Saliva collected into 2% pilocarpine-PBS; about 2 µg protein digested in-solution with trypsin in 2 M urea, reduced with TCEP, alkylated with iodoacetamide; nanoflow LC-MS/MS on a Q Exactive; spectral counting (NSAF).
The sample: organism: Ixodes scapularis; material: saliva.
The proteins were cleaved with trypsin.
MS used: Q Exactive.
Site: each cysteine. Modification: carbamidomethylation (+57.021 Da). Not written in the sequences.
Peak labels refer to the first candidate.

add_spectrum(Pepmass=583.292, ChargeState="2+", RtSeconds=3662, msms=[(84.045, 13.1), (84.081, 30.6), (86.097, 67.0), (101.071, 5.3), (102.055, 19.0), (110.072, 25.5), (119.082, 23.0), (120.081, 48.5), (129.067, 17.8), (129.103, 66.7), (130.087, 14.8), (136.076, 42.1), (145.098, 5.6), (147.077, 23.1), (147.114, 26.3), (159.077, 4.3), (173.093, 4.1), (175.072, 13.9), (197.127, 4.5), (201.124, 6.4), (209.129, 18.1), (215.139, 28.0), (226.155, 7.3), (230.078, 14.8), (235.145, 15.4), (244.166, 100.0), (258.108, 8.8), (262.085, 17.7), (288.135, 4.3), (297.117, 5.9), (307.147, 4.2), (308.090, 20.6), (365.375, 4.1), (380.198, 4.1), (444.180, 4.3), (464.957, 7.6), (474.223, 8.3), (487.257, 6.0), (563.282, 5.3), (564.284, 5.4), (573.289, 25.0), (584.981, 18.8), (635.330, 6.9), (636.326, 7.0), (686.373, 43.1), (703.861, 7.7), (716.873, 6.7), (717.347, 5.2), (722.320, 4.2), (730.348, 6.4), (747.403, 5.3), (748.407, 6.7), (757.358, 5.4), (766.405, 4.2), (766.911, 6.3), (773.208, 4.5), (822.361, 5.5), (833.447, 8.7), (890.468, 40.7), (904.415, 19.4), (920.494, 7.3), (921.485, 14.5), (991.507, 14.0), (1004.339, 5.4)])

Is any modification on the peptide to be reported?
No, nothing to report.

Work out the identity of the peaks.
84.081 imm K-NH3, 86.097 imm L/I, 120.081 imm F, 129.103 y1-H2O, 130.087 y1-NH3, 147.077 a2, 147.114 y1, 159.077 int TG, 175.072 b2, 226.155 y2-H2O, 244.166 y2, 258.108 b3-H2O, 474.223 y4, 487.257 y9-H2O²⁺, 573.289 y5, 686.373 y6, 833.447 y7, 890.468 y8, 904.415 b9-H2O, 991.507 y9

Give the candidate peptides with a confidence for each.
1. SSTGFLVDDPK | 0.99

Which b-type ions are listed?
b2.

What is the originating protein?
aldehyde dehydrogenase (NAD(+)) (IscW_ISCW020189, B7PZG8, Ixodes scapularis), residues 50 to 60.

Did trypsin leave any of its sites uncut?
Zero missed sites.